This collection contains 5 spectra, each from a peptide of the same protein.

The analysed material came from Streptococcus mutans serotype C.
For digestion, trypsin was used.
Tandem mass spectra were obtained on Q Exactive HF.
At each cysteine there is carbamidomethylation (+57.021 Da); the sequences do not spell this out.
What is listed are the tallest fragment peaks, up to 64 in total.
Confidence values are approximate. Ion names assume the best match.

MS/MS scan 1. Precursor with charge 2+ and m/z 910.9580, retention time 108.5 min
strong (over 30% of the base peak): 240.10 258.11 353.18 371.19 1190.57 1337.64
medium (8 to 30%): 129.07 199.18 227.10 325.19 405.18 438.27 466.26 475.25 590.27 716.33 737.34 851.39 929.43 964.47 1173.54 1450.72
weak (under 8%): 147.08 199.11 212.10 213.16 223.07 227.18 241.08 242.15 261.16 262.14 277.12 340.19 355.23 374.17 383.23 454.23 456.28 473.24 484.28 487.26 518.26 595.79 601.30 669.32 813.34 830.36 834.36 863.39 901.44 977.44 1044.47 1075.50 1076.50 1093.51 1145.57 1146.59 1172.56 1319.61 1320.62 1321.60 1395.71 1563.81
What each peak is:
262.14 y2 +DK
475.25 y4 +NV
590.27 y5 +D
737.34 y6 +F
851.39 y7 +N
964.47 y8 +I
1093.51 y9 +E
1190.57 y10 +P
595.79 y10(2+)
1337.64 y11 +F
669.32 y11(2+)
1450.72 y12 +I
1563.81 y13 +L
258.11 b2 +EQ
371.19 b3 +L
484.28 b4 +I
834.36 y7-NH3
1075.50 y9-H2O
1076.50 y9-NH3
1172.56 y10-H2O
1173.54 y10-NH3
1320.62 y11-NH3
240.10 b2-H2O
241.08 b2-NH3
353.18 b3-H2O
466.26 b4-H2O
456.28 a4
199.11 int PE-CO
199.18 int LI-CO
227.10 int PE
227.18 int LI
242.15 int QL
261.16 int IF
340.19 int PEI
355.23 int QLI
374.17 int FPE
454.23 int PEIN
487.26 int IFPE
601.30 int PEINF
716.33 int PEINFD
Sequences that fit:
* EQLIFPEINFDNVDK, 99%

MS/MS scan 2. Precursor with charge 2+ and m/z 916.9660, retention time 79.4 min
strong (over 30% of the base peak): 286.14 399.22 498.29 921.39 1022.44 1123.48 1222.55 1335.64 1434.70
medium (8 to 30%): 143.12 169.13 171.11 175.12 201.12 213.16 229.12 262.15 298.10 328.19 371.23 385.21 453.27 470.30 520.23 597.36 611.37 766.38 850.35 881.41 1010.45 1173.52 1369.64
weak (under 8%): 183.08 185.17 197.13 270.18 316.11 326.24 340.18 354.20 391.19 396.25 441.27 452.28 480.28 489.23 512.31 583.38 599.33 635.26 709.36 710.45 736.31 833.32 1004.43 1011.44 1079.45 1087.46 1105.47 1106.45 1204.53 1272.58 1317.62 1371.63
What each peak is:
175.12 y1 +R
262.15 y2 +S
391.19 y3 +E
520.23 y4 +E
635.26 y5 +D
736.31 y6 +T
850.35 y7 +N
921.39 y8 +A
1022.44 y9 +T
1123.48 y10 +T
1222.55 y11 +V
1335.64 y12 +I
1434.70 y13 +V
171.11 b2 +GL
286.14 b3 +D
399.22 b4 +I
498.29 b5 +V
611.37 b6 +I
710.45 b7 +V
833.32 y7-NH3
1004.43 y9-H2O
1105.47 y10-H2O
1106.45 y10-NH3
1317.62 y12-H2O
480.28 b5-H2O
143.12 a2
371.23 a4
470.30 a5
583.38 a6
185.17 int IV-CO
201.12 int VT
213.16 int IV
229.12 int LD
326.24 int IVI
328.19 int DIV
441.27 int LDIV
Sequences that fit:
* GLDIVIVTTANTDEESR, 99%

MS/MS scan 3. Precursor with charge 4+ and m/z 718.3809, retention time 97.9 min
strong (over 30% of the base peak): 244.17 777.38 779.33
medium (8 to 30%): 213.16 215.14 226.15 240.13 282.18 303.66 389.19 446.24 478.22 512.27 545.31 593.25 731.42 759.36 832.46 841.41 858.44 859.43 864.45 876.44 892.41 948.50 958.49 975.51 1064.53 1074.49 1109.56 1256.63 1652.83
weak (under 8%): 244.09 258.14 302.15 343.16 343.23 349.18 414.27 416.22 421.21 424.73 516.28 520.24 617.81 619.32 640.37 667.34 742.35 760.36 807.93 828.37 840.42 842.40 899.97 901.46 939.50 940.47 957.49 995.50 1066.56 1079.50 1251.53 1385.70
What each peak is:
244.17 y2 +PK
343.23 y3 +V
414.27 y4 +A
545.31 y5 +M
731.42 y7 +SV
832.46 y8 +T
1109.56 y10 +NY
1256.63 y11 +F
864.45 y15(2+)
899.97 y16(2+) +A
948.50 y17(2+) +P
258.14 b2 +EK
421.21 b3 +Y
777.38 b6 +LNE
389.19 b6(2+)
876.44 b7 +V
975.51 b8 +V
226.15 y2-H2O
939.50 y17-H2O(2+)
240.13 b2-H2O
516.28 b4-H2O
759.36 b6-H2O
760.36 b6-NH3
858.44 b7-H2O
859.43 b7-NH3
957.49 b8-H2O
958.49 b8-NH3
215.14 int LT
244.09 int NE
282.18 int PAL
302.15 int VMA
343.16 int NEV
512.27 int PALTE
640.37 int PALTEK
Sequences that fit:
* EKYLNEVVPALTEKFNYTSVMAVPK, 99%
Further peaks fit a co-eluting peptide: VLAEMTQQGDWIWDESSR (3+, m/z 717.67): b2 213.16, y3 349.18, y4 478.22, y5 593.25, y6 779.33, y7 892.41

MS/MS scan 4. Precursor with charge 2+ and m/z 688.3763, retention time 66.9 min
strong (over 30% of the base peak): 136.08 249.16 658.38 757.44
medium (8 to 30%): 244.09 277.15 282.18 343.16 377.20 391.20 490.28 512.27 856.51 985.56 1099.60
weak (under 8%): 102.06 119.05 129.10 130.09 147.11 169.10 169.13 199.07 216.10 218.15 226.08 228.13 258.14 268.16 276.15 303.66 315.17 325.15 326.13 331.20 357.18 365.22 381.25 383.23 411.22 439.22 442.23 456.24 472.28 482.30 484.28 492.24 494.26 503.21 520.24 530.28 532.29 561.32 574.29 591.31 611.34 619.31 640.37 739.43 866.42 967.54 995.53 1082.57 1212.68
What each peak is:
147.11 y1 +K
276.15 y2 +E
377.20 y3 +T
490.28 y4 +L
561.32 y5 +A
658.38 y6 +P
757.44 y7 +V
856.51 y8 +V
985.56 y9 +E
1099.60 y10 +N
1212.68 y11 +L
277.15 b2 +YL
391.20 b3 +N
520.24 b4 +E
619.31 b5 +V
129.10 y1-H2O
130.09 y1-NH3
258.14 y2-H2O
472.28 y4-H2O
640.37 y6-H2O
739.43 y7-H2O
967.54 y9-H2O
484.28 y9-H2O(2+)
503.21 b4-NH3
249.16 a2
492.24 a4
591.31 a5
169.10 int PA
216.10 int NE-CO
226.08 int NE-H2O
228.13 int LN
244.09 int NE
268.16 int VPA
282.18 int PAL
325.15 int NEV-H2O
343.16 int NEV
357.18 int LNE
381.25 int VPAL
383.23 int PALT
442.23 int NEVV
456.24 int LNEV
512.27 int PALTE
102.06 imm E
136.08 imm Y
Sequences that fit:
* YLNEVVPALTEK, 99%

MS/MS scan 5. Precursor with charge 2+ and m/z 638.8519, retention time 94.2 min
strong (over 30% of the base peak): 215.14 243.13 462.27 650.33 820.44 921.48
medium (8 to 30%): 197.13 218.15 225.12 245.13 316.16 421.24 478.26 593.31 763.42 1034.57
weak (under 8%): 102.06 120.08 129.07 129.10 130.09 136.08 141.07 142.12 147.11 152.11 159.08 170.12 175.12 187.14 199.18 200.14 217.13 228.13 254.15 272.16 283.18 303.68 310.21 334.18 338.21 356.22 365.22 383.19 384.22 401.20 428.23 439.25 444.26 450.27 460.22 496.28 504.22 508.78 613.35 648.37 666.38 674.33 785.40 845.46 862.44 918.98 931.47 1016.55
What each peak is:
147.11 y1 +K
218.15 y2 +A
365.22 y3 +F
462.27 y4 +P
593.31 y5 +M
650.33 y6 +G
763.42 y7 +L
820.44 y8 +G
921.48 y9 +T
1034.57 y10 +L
243.13 b2 +EL
356.22 b3 +L
129.10 y1-H2O
130.09 y1-NH3
200.14 y2-H2O
444.26 y4-H2O
1016.55 y10-H2O
508.78 y10-H2O(2+)
225.12 b2-H2O
338.21 b3-H2O
439.25 b4-H2O
496.28 b5-H2O
666.38 b7-H2O
102.06 a1
215.14 a2
141.07 int TG-H2O
159.08 int TG
217.13 int PF-CO
228.13 int GLG
245.13 int PF
254.15 int LTG-H2O
272.16 int LTG
316.16 int PFA
120.08 imm F
Sequences that fit:
* ELLTGLGMPFAK, 99%

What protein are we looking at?
Large ribosomal subunit protein uL5 (rplE, Q8DS25).

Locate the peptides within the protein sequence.
EKYLNEVVPALTEKFNYTSVMAVPK (7-31), YLNEVVPALTEK (9-20), EQLIFPEINFDNVDK (135-149), GLDIVIVTTANTDEESR (152-168), ELLTGLGMPFAK (169-180).

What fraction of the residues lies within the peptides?
The protein has 180 residues and they cover 69 of them (38%).